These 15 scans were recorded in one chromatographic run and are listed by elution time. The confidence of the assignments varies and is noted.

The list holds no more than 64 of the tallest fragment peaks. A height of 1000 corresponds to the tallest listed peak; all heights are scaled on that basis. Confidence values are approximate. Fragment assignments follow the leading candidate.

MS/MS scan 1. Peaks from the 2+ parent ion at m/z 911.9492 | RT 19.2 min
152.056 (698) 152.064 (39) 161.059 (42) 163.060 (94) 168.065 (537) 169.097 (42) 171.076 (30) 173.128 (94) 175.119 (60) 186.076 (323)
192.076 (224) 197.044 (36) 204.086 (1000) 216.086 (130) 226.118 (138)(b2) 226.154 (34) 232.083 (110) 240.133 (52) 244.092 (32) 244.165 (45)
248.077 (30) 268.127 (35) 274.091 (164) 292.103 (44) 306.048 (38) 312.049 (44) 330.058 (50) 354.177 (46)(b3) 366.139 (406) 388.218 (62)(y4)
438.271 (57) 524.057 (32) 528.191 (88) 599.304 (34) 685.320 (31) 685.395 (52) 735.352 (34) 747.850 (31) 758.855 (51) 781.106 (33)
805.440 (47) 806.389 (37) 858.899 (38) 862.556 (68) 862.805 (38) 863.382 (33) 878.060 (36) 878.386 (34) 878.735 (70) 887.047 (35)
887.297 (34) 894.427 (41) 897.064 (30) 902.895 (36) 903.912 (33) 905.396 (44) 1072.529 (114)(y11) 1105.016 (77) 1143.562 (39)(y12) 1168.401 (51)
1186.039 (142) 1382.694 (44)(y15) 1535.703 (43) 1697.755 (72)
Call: PQQSPAAAPGGTDEKPSGK
Estimated confidence: low
Measured neutral mass: 1821.884 Da

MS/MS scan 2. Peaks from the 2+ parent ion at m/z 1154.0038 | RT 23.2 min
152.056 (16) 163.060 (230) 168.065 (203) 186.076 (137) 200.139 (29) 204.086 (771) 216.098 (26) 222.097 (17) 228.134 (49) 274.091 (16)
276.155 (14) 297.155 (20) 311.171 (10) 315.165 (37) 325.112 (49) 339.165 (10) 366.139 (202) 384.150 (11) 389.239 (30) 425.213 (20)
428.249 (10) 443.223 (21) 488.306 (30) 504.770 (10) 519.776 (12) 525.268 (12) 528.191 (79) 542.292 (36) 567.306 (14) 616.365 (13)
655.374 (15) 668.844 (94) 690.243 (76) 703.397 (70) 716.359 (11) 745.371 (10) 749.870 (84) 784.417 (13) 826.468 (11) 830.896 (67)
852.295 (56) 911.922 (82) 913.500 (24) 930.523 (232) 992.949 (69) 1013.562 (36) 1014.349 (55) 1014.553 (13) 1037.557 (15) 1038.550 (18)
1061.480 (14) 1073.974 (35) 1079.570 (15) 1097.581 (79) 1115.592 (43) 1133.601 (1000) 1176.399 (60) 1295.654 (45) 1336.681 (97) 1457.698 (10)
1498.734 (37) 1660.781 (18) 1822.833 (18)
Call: not identified
Measured neutral mass: 2305.993 Da

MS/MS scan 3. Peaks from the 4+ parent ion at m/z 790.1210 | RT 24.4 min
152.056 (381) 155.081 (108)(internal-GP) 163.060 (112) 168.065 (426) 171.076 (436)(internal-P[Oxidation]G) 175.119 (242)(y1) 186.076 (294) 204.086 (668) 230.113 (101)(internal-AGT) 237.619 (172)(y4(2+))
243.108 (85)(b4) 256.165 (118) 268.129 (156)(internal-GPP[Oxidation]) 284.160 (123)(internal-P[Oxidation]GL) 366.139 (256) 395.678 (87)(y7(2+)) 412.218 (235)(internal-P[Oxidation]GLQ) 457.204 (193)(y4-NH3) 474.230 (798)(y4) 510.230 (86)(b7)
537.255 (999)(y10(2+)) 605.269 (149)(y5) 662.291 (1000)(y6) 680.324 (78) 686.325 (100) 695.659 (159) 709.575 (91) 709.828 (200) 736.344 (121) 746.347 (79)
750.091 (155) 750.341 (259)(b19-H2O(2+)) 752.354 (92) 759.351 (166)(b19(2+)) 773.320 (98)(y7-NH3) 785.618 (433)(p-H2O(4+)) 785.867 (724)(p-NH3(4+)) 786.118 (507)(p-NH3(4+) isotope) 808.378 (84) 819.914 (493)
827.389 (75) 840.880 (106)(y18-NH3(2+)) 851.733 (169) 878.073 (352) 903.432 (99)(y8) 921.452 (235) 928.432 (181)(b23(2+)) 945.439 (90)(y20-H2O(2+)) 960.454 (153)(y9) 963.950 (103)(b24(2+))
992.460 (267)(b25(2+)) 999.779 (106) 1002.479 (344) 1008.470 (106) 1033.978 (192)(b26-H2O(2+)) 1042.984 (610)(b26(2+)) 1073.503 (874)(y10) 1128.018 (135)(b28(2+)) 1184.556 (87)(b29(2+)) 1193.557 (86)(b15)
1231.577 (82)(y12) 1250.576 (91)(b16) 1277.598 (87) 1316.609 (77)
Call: GGAGPP[Oxidation]GP[Oxidation]EGGKGAAGPP[Oxidation]GPP[Oxidation]GAAGTP[Oxidation]GLQGMP[Oxidation]GER
Estimated confidence: very low
Measured neutral mass: 3156.455 Da

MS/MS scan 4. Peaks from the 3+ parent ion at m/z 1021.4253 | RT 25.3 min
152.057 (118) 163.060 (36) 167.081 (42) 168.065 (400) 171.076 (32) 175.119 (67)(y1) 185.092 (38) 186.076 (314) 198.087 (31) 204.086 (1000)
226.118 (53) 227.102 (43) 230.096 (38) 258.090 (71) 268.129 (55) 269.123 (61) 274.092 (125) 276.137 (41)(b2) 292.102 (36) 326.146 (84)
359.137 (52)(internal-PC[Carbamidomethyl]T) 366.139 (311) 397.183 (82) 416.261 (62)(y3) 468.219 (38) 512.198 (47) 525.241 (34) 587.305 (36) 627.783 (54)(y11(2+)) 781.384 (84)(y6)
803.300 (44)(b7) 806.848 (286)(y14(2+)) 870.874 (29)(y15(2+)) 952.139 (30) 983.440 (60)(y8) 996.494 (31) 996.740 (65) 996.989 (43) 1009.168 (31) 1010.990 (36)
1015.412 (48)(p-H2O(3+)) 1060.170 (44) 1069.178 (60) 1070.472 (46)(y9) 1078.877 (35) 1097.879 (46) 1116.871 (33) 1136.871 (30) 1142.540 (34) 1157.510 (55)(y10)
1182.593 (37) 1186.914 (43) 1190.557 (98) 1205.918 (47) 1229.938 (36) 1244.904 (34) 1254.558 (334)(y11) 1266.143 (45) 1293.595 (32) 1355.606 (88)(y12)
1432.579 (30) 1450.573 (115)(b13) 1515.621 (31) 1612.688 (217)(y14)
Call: M[Oxidation]KS[Phospho]SSSVTTSETQPC[Carbamidomethyl]TPSSSDYSDLQR
Estimated confidence: very low
Alternatives: M[Oxidation]KSS[Phospho]SSVTTSETQPC[Carbamidomethyl]TPSSSDYSDLQR [very low]; M[Oxidation]KSSS[Phospho]SVTTSETQPC[Carbamidomethyl]TPSSSDYSDLQR [very low]; M[Oxidation]KSSSS[Phospho]VTTSETQPC[Carbamidomethyl]TPSSSDYSDLQR [very low]
Too few site-determining ions to place the modification firmly.
Measured neutral mass: 3061.254 Da

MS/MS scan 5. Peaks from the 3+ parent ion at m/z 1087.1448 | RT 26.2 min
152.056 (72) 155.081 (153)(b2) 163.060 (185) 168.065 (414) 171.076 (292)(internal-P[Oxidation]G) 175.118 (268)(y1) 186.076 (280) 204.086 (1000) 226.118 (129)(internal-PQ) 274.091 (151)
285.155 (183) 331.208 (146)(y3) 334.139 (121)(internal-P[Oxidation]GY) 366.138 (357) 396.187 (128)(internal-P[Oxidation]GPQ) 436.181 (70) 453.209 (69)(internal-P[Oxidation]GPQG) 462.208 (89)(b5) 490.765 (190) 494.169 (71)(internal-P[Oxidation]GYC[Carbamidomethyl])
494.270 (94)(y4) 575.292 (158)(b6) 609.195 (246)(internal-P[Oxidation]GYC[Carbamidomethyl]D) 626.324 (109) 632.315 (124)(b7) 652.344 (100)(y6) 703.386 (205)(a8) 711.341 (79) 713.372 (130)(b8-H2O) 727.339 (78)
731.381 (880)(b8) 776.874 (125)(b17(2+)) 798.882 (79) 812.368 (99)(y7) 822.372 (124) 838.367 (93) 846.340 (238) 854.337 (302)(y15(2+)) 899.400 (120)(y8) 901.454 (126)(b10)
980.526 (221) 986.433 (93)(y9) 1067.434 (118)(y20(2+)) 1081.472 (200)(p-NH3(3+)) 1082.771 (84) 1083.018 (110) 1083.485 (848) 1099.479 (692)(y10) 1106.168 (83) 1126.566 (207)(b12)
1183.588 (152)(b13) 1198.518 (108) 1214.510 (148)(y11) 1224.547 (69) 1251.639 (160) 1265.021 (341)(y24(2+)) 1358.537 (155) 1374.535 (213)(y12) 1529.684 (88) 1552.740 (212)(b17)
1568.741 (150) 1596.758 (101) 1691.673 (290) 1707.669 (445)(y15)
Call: GPP[Oxidation]GHLGVP[Oxidation]GPQGPSGQP[Oxidation]GYC[Carbamidomethyl]DP[Oxidation]SSC[Carbamidomethyl]SAYGVR
Estimated confidence: moderate
Measured neutral mass: 3258.413 Da

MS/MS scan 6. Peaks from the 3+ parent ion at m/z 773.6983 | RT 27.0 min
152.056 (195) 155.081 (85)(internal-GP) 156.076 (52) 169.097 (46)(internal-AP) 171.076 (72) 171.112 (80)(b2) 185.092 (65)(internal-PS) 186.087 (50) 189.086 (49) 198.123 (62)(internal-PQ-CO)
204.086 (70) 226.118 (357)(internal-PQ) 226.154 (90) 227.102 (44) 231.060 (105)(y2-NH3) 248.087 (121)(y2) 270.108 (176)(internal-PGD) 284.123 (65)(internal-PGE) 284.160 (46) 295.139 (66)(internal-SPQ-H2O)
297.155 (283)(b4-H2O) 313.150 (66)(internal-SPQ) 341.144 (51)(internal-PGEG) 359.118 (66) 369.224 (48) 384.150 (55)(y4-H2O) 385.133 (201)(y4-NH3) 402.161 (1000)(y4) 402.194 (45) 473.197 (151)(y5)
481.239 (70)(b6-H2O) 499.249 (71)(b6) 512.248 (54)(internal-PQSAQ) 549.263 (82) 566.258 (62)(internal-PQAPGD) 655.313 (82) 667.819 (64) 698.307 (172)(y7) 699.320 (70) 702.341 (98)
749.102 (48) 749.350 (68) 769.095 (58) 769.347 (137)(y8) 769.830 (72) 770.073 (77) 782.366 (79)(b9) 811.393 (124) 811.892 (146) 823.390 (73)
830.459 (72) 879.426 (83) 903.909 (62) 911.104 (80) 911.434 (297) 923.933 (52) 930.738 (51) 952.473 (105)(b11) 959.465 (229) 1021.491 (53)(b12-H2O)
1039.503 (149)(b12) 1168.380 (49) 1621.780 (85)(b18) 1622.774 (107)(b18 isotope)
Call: VASGPSPGEGISPQSAQAPQAPGDN
Estimated confidence: high
Elemental formula: C96H151N29O38
Precursor mass error: -1.9 ppm
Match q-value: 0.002
Measured neutral mass: 2318.073 Da
Cleavage: one end was not made by the enzyme

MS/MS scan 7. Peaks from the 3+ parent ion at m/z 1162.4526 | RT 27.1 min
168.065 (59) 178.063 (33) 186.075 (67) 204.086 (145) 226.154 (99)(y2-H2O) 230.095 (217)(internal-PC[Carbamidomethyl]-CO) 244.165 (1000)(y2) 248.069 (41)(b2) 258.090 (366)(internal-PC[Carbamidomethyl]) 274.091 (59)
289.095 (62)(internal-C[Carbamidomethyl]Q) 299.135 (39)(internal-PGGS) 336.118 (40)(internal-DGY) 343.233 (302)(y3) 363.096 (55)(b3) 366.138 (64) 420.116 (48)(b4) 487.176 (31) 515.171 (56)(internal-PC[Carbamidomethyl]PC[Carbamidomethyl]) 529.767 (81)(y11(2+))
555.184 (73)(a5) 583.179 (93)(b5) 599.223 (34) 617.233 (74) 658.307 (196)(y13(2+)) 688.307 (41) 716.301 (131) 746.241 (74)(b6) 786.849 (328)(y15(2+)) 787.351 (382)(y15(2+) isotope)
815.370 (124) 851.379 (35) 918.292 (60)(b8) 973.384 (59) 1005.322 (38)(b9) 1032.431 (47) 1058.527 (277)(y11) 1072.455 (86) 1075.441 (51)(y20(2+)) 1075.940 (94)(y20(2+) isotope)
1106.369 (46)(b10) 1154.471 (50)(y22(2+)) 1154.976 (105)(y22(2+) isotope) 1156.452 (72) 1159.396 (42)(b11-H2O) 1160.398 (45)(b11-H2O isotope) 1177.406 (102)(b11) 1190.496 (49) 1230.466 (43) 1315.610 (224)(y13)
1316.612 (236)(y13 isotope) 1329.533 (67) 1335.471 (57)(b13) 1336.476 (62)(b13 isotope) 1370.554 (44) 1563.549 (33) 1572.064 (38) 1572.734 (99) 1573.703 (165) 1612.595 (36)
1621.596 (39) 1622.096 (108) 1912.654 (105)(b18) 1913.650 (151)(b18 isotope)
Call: C[Carbamidomethyl]SDGYYGDSTAGTSSDC[Carbamidomethyl]QPC[Carbamidomethyl]PC[Carbamidomethyl]PGGSSC[Carbamidomethyl]AVVPK as its M+1 isotope
Estimated confidence: high
Elemental formula: C138H210N40O56S5
Measured neutral mass: 3484.336 Da (M+1 peak)

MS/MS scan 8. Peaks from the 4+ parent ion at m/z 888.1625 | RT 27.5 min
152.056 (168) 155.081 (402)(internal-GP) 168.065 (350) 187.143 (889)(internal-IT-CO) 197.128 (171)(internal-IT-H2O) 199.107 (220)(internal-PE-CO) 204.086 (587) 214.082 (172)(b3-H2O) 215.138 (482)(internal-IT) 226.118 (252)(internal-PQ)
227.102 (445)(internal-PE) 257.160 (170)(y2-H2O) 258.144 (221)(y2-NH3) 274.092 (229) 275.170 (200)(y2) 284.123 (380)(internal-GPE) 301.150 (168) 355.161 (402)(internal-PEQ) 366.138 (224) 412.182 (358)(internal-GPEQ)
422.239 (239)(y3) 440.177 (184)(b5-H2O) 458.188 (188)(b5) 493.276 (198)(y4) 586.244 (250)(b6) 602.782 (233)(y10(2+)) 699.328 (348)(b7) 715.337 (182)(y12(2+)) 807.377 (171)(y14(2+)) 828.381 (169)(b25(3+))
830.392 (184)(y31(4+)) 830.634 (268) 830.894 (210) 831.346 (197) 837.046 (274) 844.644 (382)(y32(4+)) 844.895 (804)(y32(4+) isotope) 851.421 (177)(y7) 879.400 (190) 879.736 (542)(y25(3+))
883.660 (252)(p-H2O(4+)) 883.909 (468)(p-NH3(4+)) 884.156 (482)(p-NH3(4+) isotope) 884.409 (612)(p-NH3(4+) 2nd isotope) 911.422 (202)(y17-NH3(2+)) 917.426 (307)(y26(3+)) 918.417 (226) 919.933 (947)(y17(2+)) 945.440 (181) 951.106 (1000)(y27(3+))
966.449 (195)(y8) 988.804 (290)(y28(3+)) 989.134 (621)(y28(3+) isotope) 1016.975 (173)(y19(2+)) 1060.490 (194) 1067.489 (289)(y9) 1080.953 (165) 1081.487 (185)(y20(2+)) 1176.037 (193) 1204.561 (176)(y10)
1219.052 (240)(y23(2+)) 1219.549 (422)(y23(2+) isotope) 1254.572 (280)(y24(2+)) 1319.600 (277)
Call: SSGPEQITLEASSTEGHPGAPSPQHTDQTEAFQK
Estimated confidence: very high
Elemental formula: C149H229N43O58
Precursor mass error: -2.3 ppm
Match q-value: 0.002
Measured neutral mass: 3548.621 Da
Cleavage: one end was not made by the enzyme

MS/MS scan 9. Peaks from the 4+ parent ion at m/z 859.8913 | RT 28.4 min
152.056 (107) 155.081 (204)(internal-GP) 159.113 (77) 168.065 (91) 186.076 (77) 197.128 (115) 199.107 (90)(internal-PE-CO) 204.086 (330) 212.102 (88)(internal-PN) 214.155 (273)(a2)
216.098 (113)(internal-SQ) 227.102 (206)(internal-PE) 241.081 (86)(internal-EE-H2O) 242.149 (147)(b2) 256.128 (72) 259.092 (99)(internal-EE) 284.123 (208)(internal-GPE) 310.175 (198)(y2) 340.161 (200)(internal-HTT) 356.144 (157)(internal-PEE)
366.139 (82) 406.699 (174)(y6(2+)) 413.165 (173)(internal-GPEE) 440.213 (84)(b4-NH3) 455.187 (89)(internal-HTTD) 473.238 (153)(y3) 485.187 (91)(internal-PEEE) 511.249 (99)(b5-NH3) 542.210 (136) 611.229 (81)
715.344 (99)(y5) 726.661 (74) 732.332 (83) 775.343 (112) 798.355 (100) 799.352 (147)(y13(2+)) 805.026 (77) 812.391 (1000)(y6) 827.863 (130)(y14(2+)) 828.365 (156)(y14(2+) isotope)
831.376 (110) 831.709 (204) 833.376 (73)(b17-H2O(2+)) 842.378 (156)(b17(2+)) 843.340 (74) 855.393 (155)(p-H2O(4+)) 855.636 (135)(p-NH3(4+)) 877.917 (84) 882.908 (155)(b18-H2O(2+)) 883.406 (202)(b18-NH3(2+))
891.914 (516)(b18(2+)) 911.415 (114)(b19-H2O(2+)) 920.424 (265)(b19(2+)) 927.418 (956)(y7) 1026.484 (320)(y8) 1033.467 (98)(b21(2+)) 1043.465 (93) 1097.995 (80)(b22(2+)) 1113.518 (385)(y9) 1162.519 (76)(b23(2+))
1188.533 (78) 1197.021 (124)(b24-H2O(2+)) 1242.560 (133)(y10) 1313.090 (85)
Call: QLSQATAAATNHTTDN[Deamidated]GVGPEEESVDPNQYYK
Estimated confidence: low
Alternatives: QLSQATAAATN[Deamidated]HTTDNGVGPEEESVDPNQYYK [very low]
Too few site-determining ions to place the modification firmly.
Measured neutral mass: 3435.536 Da

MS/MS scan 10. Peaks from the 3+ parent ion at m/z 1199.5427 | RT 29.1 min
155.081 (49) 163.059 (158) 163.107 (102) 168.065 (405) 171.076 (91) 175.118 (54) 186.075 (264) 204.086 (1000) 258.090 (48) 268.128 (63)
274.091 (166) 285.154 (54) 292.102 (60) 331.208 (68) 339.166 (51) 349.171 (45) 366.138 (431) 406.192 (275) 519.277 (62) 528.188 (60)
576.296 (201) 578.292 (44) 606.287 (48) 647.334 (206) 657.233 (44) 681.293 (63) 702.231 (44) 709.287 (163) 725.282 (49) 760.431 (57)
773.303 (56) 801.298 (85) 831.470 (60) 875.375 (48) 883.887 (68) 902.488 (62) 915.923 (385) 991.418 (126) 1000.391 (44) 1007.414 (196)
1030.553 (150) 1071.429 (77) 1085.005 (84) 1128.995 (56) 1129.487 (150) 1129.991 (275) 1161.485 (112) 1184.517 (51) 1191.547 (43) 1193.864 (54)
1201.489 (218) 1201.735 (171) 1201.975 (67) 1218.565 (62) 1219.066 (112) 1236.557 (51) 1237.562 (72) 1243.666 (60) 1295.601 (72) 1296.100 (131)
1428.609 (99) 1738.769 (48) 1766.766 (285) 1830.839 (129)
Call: unidentified
Measured neutral mass: 3595.606 Da

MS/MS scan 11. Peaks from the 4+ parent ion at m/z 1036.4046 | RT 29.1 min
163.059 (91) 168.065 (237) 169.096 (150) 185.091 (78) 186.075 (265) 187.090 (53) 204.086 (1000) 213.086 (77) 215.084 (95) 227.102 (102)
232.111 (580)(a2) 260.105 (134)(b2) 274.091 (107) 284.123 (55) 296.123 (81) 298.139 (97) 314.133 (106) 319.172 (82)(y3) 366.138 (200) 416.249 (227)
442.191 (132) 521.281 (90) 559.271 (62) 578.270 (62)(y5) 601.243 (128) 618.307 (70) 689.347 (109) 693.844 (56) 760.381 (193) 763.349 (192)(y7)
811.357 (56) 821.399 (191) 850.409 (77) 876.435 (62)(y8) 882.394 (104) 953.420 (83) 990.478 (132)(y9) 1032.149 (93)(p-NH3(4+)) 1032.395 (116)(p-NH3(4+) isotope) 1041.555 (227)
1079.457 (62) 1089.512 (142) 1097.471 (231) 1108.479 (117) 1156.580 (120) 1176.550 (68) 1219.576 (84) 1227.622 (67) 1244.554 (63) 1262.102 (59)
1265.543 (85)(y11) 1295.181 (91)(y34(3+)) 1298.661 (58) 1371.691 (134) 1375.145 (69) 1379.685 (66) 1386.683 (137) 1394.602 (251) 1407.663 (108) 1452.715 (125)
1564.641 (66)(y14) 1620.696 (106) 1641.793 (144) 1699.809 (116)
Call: C[Carbamidomethyl]VDGQC[Carbamidomethyl]IC[Carbamidomethyl]HEGFTGLDC[Carbamidomethyl]GQHSC[Carbamidomethyl]PSDC[Carbamidomethyl]N[Deamidated]NLGQC[Carbamidomethyl]VSGR
Estimated confidence: low
Measured neutral mass: 4141.589 Da

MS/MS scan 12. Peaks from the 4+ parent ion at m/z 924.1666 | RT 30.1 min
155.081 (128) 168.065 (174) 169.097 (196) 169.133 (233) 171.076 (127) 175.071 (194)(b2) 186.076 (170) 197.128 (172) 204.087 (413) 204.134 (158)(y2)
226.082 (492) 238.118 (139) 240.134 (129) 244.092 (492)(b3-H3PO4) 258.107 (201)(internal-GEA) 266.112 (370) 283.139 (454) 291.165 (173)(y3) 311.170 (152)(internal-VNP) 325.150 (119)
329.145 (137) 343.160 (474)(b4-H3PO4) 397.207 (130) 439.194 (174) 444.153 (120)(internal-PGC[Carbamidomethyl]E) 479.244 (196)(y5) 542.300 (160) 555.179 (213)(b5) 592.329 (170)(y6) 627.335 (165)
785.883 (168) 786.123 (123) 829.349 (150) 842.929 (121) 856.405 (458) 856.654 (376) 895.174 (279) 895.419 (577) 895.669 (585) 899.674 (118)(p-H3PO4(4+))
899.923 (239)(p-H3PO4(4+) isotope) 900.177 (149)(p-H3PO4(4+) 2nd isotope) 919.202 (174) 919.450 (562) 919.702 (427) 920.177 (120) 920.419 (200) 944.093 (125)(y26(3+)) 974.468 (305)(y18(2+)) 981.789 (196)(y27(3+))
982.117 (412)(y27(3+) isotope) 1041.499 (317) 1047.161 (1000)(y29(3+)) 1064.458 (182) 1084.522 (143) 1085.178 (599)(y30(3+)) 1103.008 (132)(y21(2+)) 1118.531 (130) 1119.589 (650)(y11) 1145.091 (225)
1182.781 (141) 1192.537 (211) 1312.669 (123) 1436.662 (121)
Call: SSS[Phospho]VNPVLEETHEGEAPGC[Carbamidomethyl]EEQKPTSEILSTSGK
Estimated confidence: moderate
Alternatives: S[Phospho]SSVNPVLEETHEGEAPGC[Carbamidomethyl]EEQKPTSEILSTSGK [very low]; SS[Phospho]SVNPVLEETHEGEAPGC[Carbamidomethyl]EEQKPTSEILSTSGK [very low]
Too few site-determining ions to place the modification firmly.
Measured neutral mass: 3692.637 Da

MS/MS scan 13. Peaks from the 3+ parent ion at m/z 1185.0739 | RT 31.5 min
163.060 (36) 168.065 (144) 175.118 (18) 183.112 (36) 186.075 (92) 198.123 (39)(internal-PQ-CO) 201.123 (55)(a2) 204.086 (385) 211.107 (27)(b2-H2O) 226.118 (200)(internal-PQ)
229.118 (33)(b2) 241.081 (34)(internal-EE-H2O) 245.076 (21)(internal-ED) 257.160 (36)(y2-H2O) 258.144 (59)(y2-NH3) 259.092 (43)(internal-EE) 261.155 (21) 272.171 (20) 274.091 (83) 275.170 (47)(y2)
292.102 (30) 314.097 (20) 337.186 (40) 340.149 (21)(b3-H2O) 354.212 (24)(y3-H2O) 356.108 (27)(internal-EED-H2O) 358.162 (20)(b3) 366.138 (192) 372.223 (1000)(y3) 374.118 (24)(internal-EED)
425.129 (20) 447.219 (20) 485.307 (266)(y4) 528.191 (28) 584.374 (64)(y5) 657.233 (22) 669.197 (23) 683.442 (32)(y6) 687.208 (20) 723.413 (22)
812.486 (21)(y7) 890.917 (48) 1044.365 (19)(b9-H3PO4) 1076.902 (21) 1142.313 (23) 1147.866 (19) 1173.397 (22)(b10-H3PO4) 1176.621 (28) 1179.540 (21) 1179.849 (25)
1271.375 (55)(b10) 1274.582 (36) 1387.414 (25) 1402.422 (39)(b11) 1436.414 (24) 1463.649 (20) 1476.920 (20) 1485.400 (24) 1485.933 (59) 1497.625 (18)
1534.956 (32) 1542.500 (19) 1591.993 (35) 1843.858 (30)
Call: EVEEDS[Phospho]EDEEMSEDEEDDS[Phospho]S[Phospho]GEEVVIPQK
Estimated confidence: low
Alternatives: EVEEDS[Phospho]EDEEMS[Phospho]EDEEDDSS[Phospho]GEEVVIPQK [very low]; EVEEDS[Phospho]EDEEMS[Phospho]EDEEDDS[Phospho]SGEEVVIPQK [very low]
Too few site-determining ions to place the modification firmly.
Measured neutral mass: 3552.200 Da

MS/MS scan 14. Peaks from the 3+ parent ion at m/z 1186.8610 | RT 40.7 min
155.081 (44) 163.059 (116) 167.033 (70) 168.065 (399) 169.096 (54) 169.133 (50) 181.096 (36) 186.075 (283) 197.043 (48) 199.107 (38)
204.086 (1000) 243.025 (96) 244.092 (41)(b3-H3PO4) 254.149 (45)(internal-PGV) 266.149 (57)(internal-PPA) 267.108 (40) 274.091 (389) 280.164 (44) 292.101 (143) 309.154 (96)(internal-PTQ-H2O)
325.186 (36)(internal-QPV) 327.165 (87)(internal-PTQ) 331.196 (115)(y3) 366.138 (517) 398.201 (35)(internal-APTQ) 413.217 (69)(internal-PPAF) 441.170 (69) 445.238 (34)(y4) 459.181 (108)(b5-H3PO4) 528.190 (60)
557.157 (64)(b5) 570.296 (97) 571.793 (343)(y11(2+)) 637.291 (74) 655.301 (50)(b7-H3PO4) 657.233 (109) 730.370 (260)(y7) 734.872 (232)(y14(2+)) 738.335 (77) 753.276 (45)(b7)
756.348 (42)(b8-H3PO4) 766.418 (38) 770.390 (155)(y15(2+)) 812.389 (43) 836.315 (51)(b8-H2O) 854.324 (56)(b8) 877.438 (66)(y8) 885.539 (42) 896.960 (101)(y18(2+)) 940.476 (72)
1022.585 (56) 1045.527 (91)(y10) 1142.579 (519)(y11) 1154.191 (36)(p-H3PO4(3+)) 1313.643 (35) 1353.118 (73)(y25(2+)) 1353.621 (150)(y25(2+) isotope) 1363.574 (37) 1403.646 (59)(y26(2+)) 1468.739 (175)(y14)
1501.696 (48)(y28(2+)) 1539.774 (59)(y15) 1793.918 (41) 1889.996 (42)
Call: SSS[Phospho]SQPVTPVS[Phospho]PVWS[Phospho]PGVAPTQPPAFPTSNPSK
Estimated confidence: high
Elemental formula: C149H231N38O57P3
Precursor mass error: +1.5 ppm
Measured neutral mass: 3557.561 Da

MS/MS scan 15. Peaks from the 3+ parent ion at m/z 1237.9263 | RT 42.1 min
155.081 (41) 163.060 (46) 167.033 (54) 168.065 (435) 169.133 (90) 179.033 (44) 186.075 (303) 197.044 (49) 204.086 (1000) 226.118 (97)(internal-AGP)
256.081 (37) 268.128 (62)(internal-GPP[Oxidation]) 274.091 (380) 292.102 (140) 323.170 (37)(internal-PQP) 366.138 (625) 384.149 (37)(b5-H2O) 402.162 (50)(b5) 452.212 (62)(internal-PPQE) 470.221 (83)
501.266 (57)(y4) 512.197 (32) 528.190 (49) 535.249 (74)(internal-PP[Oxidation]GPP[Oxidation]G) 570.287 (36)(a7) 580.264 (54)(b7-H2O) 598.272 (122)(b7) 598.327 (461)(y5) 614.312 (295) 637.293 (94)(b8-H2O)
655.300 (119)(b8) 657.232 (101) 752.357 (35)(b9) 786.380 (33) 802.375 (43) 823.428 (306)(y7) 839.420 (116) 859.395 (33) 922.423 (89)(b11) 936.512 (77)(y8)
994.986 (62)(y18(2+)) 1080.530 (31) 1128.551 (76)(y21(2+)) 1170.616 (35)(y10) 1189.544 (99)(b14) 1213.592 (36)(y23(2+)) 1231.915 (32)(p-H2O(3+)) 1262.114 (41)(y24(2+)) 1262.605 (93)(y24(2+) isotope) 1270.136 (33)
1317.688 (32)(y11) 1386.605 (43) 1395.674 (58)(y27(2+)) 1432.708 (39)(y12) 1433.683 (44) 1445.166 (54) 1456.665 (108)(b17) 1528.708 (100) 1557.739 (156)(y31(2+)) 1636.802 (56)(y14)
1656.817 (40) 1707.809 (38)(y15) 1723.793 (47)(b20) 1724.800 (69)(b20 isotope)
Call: TGDAGPVGPP[Oxidation]GPP[Oxidation]GPP[Oxidation]GPP[Oxidation]GPPSAGFDFSFLPQPPQEK
Estimated confidence: very low
Measured neutral mass: 3710.757 Da

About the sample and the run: Enzyme used for proteolysis: trypsin. Which fragmentation method? HCD.